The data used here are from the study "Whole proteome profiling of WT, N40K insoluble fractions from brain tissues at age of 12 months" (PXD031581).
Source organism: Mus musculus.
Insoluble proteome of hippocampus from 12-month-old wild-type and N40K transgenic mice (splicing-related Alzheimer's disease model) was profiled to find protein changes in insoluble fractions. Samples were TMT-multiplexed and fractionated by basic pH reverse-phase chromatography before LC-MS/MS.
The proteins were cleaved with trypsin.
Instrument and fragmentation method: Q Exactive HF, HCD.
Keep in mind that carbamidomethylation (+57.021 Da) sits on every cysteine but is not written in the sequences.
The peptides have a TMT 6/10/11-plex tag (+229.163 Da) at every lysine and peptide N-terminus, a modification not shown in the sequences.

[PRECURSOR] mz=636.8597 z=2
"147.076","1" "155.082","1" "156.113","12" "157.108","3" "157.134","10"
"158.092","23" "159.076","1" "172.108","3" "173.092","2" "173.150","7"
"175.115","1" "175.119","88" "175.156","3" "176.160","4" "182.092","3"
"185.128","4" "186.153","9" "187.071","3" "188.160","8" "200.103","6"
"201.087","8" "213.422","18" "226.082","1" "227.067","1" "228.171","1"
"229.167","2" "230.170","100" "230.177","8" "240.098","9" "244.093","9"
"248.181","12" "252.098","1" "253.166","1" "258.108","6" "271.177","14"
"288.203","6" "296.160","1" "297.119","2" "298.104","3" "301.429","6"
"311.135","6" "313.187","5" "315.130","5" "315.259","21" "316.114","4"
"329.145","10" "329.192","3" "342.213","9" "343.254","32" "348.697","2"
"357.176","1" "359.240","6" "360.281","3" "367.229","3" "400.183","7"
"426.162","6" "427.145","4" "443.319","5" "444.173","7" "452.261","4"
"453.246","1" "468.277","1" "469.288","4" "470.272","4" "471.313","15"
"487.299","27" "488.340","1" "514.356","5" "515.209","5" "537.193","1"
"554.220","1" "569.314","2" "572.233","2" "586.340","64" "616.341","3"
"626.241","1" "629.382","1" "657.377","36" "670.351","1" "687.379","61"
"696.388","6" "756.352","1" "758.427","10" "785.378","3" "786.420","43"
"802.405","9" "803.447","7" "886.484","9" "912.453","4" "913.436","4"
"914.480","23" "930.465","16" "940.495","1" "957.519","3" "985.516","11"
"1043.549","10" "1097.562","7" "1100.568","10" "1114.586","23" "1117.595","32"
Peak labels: y1 +R (175.119), y2 +L (288.203), y3 +A (359.240), y4 +Q (487.299), y5 +E (616.341), y6 +A (687.379), y7 +D (802.405), y8 +Q (930.465), b1 +L (343.254), b2 +Q (471.313), b3 +D (586.340), b4 +A (657.377), b5 +E (786.420), b6 +Q (914.480), b7 +A (985.516), y1-H2O (157.108), y1-NH3 (158.092), y2-NH3 (271.177), y3-NH3 (342.213), y4-H2O (469.288), y4-NH3 (470.272), y6-NH3 (670.351), y7-NH3 (785.378), y8-H2O (912.453), y8-NH3 (913.436), b3-NH3 (569.314), a1 (315.259), a2 (443.319), a4 (629.382), a5 (758.427), a6 (886.484), a7 (957.519), AL-CO internal (157.134), DA-CO internal (159.076), QA-CO internal (172.108), AE-CO internal (173.092), AL internal (185.128), DA internal (187.071), QA internal (200.103), AE internal (201.087), EQ-H2O internal (240.098), QD internal (244.093), EQ internal (258.108), DAE-H2O internal (298.104), AEQ-H2O internal (311.135), QAL internal (313.187), QDA internal (315.130), DAE internal (316.114), AEQ internal (329.145), AEQA internal (400.183), QDAE internal (444.173), whole tag (230.170)
Top hit: LQDAEQALR
Confidence: 99%
PTMs: only the fixed ones
Formula: C51[13C]4H94N15[15N]O18
Error: +0.9 ppm
Share of listed intensity explained: 76%
Backbone bonds with an ion: 8 of 8
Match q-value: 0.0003
Organism: Mus musculus